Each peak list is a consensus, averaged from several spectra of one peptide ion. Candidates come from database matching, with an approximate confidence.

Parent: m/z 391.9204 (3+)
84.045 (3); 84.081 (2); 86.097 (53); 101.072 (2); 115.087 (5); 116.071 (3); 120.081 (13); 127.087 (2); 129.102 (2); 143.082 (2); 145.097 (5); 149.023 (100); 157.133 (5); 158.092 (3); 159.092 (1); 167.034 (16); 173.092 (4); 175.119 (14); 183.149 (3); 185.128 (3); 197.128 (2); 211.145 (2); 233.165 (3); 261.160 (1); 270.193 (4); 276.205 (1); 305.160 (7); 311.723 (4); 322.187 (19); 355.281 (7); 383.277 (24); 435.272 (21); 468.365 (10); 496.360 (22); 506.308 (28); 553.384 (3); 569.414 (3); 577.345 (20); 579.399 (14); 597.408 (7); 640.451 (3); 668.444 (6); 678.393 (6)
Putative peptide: RLLLTAALFR
Assignment confidence: 0.99
Elemental formula: C55H96N16O12
Matched intensity: 68%
Backbone bonds with an ion: 8 of 9
Protein match: Catecholate siderophore receptor Fiu (fiu, P75780)
Location: 581-590
Taxon: Escherichia coli
Stretches of unproven order: R1-L2
Fragment assignments: 86.10 (imm(L/I)); 506.31 (y(4)); 383.28 (b(3)); 496.36 (b(4)); 435.27 (y(3)); 577.35 (y(5)); 322.19 (y(2)); 579.40 (b(5)-H2O); 175.12 (y(1)); 120.08 (imm(F)); 468.37 (a(4)); 305.16 (y(2)-NH3); 597.41 (b(5)); 355.28 (a(3)); 678.39 (y(6)); 668.44 (b(6)); 157.13 (int. AL-CO); 145.10 (int. TA-CO); 115.09 (int. AA-CO); 270.19 (b(2)); 173.09 (int. TA); 640.45 (a(6)); 233.17 (int. LF-CO); 158.09 (y(1)-NH3); 185.13 (int. AL); 569.41 (a(5)); 143.08 (int. AA); 127.09 (b(2)-NH3++); 261.16 (int. LF)

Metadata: Origin (species): Escherichia coli. Which fragmentation method? HCD.